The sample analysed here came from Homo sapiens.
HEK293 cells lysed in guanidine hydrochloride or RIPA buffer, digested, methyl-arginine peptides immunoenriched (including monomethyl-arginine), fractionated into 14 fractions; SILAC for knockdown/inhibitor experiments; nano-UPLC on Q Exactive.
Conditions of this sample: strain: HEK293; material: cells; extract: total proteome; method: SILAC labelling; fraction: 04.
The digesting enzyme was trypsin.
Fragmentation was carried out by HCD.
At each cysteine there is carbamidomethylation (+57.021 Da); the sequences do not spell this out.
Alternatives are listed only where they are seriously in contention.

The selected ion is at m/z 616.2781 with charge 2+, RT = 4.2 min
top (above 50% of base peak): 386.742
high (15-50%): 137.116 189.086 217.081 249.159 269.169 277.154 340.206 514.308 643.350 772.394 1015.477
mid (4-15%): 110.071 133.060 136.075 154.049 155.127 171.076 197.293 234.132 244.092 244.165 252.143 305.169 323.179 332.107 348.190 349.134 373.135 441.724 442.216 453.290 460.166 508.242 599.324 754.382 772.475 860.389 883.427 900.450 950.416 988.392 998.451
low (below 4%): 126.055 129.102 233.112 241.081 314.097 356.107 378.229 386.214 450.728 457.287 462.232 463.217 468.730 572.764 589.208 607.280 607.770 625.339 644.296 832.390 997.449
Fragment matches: y1-H2O = 129.102, a2 = 189.086, b2 = 217.081, internal-DQ = 244.092, y2 = 244.165, b3-H2O = 314.097, b3 = 332.107, internal-EDQ = 373.135, y8-H2O++ = 441.724, y8-NH3++ = 442.216, y8++ = 450.728, y4 = 457.287, b4 = 460.166, y9++ = 508.242, y5 = 514.308, y10++ = 572.764, b5 = 589.208, prec-H2O++ = 607.280, prec-NH3++ = 607.770, y6-H2O = 625.339, y6 = 643.350, y7-H2O = 754.382, y7 = 772.394, y8-NH3 = 883.427, y8 = 900.450, b9 = 988.392, y9-NH3 = 998.451, y9 = 1015.477
Interpretation: SEDQEEGGRPK
Match probability: 99%
Modified residues: none
Explained intensity: 46%
From protein: E3 ubiquitin-protein ligase ZNF598 (ZNF598, Q86UK7)
Location: 364-374
Protein's organism: Homo sapiens
Measured neutral mass: 1230.542 Da
Stretches of unproven order: G8-R9, P10-K11